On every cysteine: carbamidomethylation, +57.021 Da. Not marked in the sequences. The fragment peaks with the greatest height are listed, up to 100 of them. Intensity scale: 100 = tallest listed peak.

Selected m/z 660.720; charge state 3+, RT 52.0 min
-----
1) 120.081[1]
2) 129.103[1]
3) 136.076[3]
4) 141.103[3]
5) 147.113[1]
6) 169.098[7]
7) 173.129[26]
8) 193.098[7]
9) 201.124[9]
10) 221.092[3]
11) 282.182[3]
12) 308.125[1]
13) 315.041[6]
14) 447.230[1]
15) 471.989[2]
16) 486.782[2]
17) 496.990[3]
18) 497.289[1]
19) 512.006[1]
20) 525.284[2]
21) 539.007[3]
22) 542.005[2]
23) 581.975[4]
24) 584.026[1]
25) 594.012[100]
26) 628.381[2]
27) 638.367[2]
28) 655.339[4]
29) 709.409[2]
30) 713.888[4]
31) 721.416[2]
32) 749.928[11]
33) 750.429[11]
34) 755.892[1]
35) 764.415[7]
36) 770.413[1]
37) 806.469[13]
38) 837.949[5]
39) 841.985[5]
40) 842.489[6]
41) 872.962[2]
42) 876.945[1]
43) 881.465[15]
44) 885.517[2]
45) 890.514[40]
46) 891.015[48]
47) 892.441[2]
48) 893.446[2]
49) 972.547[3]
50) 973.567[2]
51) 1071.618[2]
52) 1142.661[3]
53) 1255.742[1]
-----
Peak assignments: 147.113: y(1) +K, 885.517: y(8), 972.547: y(9) +S, 486.782: y(9)^2, 1071.618: y(10) +V, 1142.661: y(11) +A, 1255.742: y(12) +I, 628.381: y(12)^2, 721.416: y(13)^2 +W, 749.928: y(14)^2 +G, 806.469: y(15)^2 +L, 841.985: y(16)^2 +A, 890.514: y(17)^2 +P, 594.012: y(17)^3, 201.124: b(2) +SI, 709.409: b(14)^2, 129.103: y(1)-H2O, 173.129: a(2), 282.182: int. IPA, 525.284: int. PALGW, 638.367: int. PALGWI, 136.076: Imm-Y, 750.429: y(14)^2 isotope, 842.489: y(16)^2 isotope, 891.015: y(17)^2 isotope
Sequences that fit:
#1 SIPALGWIAVSPKPGPYVK - high
Modifications: none
Formula: C96H150N22O23
Theoretical neutral mass: 1979.1244 Da
Explained intensity: 76%
Backbone bonds with an ion: 12 of 18
Protein match: Adenylyl cyclase-associated protein 2 (CAP2, P40123)
Protein positions: 139-157
Measured neutral mass: 1979.138 Da

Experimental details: The sample derives from Homo sapiens. Fragmentation = HCD.